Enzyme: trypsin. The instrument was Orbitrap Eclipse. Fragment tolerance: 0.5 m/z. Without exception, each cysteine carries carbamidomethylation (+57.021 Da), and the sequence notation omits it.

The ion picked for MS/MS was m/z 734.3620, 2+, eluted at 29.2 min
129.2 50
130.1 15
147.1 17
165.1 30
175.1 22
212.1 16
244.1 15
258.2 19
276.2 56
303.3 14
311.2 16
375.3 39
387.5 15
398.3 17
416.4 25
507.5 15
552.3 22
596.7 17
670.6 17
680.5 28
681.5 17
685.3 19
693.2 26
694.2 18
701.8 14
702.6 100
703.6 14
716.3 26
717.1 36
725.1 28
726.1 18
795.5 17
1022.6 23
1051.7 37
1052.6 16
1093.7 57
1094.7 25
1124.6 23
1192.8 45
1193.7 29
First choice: M[+15.9949]QVANIDKFEEK
Confidence in the match: high, 99%
Modifications: oxidation on M1
Calculated mass: 1466.7075 Da
Mass error: +1.3 ppm
Backbone bonds with an ion: 7 of 11
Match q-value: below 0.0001
Measured neutral mass: 1466.709 Da
Labelled peaks:
- y(1)-H2O, 129.2
- y(1), 147.1
- b(2)-H2O or y(2)-H2O, 258.2
- b(2) or y(2), 276.2
- b(3), 375.3
- y(6)++, 398.3
- y(4), 552.3
- y(5), 680.5
- y(6), 795.5
- y(8), 1022.6
- y(9), 1093.7
- y(9) 13C, 1094.7
- y(10), 1192.8
- y(10) 13C, 1193.7